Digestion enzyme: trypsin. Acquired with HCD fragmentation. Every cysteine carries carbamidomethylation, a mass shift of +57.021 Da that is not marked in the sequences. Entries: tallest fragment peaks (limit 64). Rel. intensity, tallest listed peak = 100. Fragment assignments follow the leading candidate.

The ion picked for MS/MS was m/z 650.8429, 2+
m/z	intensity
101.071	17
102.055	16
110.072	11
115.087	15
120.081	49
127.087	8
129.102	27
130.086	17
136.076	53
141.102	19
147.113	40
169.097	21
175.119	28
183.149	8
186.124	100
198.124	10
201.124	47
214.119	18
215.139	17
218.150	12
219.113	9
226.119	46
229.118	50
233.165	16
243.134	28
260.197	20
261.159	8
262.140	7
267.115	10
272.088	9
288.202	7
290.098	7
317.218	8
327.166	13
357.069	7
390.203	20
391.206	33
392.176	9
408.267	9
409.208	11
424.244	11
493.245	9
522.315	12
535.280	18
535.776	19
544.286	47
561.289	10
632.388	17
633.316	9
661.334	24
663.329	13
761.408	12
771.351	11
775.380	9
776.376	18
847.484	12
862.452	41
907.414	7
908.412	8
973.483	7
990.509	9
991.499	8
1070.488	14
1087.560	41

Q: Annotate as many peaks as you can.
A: y1 +K (147.113), y2 +A (218.150), y3 +V (317.218), y5 +ED (561.289), y7 +SI (761.408), y8 +T (862.452), y9 +Q (990.509), y10 +P (1087.560), y10²⁺ (544.286), b2 +NV (214.119), y1-H2O (129.102), y1-NH3 (130.086), y2-NH3 (201.124), y9-NH3 (973.483), y10-H2O²⁺ (535.280), y10-NH3²⁺ (535.776), a2 (186.124), internal-PQT (327.166), imm(Q) (101.071), imm(E) (102.055)

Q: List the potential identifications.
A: NVPQTSIEDVAK (99%)

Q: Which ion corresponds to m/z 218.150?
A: The peak at m/z 218.150 is assigned to y2, which represents the last 2 residues (AK), charge 1+.

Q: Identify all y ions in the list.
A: y1, y2, y3, y5, y7, y8, y9 and y10.

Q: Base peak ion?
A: At m/z 186.124 the ion is a2, which denotes the first 2 residues (NV), charge 1+, minus CO.